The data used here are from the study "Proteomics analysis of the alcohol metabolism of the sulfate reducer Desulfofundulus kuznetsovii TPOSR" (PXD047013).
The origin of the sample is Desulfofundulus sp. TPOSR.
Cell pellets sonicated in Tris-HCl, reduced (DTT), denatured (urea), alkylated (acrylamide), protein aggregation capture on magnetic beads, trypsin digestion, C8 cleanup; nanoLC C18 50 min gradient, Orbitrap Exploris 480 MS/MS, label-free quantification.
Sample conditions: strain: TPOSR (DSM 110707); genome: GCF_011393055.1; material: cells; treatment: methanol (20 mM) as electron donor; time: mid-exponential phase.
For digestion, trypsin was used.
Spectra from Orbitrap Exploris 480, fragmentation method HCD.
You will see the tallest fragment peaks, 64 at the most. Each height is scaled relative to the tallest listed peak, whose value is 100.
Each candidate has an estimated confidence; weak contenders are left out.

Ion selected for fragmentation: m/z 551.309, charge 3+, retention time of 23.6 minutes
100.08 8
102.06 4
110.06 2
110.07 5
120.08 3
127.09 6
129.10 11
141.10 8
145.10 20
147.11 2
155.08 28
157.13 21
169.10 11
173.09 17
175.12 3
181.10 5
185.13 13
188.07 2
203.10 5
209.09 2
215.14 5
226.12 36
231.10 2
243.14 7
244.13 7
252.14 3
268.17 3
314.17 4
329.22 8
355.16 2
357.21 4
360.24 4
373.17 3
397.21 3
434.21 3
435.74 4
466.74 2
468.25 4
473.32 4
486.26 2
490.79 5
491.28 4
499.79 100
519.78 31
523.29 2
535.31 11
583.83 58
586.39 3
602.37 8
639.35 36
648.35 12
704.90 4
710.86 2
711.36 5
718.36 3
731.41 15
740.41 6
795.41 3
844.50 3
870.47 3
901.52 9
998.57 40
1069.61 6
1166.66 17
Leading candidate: ATAIEPAPGLEELGRK 0.99
PTMs: none
Calculated monoisotopic mass: 1650.8941 Da
Backbone bonds with an ion: 13 of 15
Peptide ends: one end was not made by the enzyme
Stretches of unproven order: A1-T2, G14-R15
Ions assigned:
102.06,immonium E
129.10,y1-H2O
141.10,internal PA-CO
145.10,a2
147.11,y1
155.08,b2-H2O
157.13,internal AI-CO
169.10,internal PA
173.09,b2
185.13,internal AI
215.14,internal IE-CO
226.12,b3-H2O
243.14,internal IE
244.13,b3
268.17,internal PGL
314.17,internal AIE
329.22,a4
357.21,b4
360.24,y3
397.21,internal PGLE
468.25,b5-H2O
473.32,y4
486.26,b5
499.79,y9 2+
535.31,y10 2+
583.83,y11 2+
602.37,y5
639.35,y12-H2O 2+
648.35,y12 2+
704.90,y13 2+
731.41,y6
740.41,y14 2+
844.50,y7
901.52,y8
998.57,y9
1069.61,y10
1166.66,y11